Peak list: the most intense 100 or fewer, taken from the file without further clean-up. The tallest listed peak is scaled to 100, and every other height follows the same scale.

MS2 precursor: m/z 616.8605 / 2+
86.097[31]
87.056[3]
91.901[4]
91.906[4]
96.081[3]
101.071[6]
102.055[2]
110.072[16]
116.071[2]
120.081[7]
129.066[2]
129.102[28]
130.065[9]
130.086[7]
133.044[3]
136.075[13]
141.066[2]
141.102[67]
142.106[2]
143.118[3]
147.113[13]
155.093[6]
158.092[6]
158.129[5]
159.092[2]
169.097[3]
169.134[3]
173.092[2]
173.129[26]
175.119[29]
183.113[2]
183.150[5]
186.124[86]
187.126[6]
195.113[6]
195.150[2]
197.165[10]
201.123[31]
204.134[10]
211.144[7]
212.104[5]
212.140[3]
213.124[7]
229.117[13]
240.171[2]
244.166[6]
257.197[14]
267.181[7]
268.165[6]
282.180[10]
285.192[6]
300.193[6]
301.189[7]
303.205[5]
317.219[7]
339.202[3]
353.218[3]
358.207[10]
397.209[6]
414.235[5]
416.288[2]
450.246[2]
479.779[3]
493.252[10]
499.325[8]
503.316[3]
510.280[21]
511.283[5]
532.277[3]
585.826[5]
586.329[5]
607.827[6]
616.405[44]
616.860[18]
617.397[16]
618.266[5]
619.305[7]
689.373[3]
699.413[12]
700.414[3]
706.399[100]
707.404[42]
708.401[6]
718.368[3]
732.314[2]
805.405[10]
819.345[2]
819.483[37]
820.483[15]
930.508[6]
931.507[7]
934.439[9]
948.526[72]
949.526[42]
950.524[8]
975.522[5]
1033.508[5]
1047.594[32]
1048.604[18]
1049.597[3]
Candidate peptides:
  [+57.0215]-KVELPVPTHR	low
  K[+57.0215]VELPVPTHR	low
Localization is not certain.
Species: Homo sapiens | Measured neutral mass: 1231.706 Da
Fragment matches (first sequence):
mz,ion
86.097,imm(L/I)
102.055,imm(E)
110.072,imm(H)
158.092,y1-NH3
158.129,a1
175.119,y1
183.150,int. LP-CO
186.124,b1
187.126,b1 iso1
201.123,int. VE-CO
211.144,int. LP
229.117,int. VE
257.197,a2
267.181,b2-H2O
268.165,b2-NH3
285.192,b2
353.218,b6-H2O++
397.209,b3-NH3
414.235,b3
493.252,y4-NH3
510.280,y4
511.283,y4 iso1
616.860,precursor++
689.373,y6-NH3
706.399,y6
707.404,y6 iso1
708.401,y6 iso2
819.483,y7
820.483,y7 iso1
930.508,y8-H2O
931.507,y8-NH3
948.526,y8
949.526,y8 iso1
950.524,y8 iso2
1047.594,y9
1048.604,y9 iso1

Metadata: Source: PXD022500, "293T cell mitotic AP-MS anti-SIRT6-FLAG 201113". This sample is of Homo sapiens origin. Experimental condition: strain: HEK293T; material: cells; treatment: paclitaxel (mitotic arrest); time: mitosis; medium: DMEM with 10% fetal bovine serum; extract: anti-FLAG immunoprecipitation, in-gel digest. The digest was prepared with trypsin. Peptides were fragmented with HCD and the spectra were recorded on Q Exactive HF.